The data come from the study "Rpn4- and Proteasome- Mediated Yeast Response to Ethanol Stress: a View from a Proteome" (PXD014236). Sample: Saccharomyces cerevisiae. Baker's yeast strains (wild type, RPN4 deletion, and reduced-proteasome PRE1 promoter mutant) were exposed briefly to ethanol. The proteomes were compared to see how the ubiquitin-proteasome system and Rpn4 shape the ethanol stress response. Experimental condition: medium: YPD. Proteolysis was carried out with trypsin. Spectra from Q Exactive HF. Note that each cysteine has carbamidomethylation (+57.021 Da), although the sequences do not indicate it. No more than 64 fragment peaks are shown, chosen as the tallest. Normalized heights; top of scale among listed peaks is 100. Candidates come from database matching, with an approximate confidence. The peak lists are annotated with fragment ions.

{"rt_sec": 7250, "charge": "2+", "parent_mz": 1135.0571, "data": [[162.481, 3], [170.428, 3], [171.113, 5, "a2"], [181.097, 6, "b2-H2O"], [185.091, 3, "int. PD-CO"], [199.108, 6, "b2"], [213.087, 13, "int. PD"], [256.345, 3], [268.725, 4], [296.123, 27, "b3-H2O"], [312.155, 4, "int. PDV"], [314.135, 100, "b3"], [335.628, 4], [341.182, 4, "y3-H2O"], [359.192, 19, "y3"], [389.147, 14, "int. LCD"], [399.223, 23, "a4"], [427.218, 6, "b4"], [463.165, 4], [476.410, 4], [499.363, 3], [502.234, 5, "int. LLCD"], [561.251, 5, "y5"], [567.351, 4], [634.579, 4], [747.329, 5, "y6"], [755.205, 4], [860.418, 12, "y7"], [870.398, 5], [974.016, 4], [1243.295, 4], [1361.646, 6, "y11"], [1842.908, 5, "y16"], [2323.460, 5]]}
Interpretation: PTDIPDVGLLCDLLWSDPDK (fairly high)
Error: +0.5 ppm
Protein's organism: Saccharomyces cerevisiae
Measured neutral mass: 2268.100 Da
Order not shown by the fragments: P1-T2, P5-L9, L10-L13, S16-D17, P18-K20